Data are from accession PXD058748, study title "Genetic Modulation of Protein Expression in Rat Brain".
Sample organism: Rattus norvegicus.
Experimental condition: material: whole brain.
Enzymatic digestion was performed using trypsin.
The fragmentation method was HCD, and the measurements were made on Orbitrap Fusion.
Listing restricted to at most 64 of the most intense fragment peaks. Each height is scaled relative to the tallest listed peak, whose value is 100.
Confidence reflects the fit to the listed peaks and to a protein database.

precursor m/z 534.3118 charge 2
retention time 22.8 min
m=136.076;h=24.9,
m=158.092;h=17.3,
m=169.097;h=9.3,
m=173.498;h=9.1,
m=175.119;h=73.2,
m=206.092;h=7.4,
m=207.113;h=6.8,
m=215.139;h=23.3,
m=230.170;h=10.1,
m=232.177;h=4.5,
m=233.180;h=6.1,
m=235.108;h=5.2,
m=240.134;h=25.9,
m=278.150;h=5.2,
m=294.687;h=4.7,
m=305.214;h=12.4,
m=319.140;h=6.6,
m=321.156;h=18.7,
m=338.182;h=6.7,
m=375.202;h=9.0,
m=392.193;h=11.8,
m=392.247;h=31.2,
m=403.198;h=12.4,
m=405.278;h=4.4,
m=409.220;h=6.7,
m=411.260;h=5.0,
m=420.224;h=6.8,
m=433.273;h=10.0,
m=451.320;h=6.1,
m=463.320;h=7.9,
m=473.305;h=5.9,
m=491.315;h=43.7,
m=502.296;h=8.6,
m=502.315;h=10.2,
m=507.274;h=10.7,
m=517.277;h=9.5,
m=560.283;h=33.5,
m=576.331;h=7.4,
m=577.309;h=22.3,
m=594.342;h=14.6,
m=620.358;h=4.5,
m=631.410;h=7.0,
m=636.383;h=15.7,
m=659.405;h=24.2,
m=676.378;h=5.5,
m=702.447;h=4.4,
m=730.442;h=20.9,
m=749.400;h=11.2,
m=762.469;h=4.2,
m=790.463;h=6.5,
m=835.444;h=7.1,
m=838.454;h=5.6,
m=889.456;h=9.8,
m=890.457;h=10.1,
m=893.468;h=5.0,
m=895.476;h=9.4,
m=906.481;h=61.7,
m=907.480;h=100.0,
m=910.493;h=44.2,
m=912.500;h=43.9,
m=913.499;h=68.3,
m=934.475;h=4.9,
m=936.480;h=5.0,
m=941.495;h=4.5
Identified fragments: Y immonium 136.076 | y1-NH3 158.092 | y1 175.119 | internal-PAA 240.134 | cleaved tag 305.214 | y2-NH3 321.156 | y2 338.182 | y3-NH3 392.193 | b1 392.247 | internal-PAAY 403.198 | y3 409.220 | a2 463.320 | b2-H2O 473.305 | b2 491.315 | y5-NH3 560.283 | y5 577.309 | a4 631.410 | b4 659.405 | y6 676.378 | a5 702.447 | b5 730.442
Best hit: [TMTpro]-SVPAAYR
Posterior probability: 99%
Molecular formula: C42[13C]7H79N11[15N]2O13
Theoretical neutral mass: 1066.6096 Da
Precursor mass error: -0.5 ppm
Bond coverage: 5 of 6
Measured neutral mass: 1066.609 Da
Residues the ladder does not order: P3-A4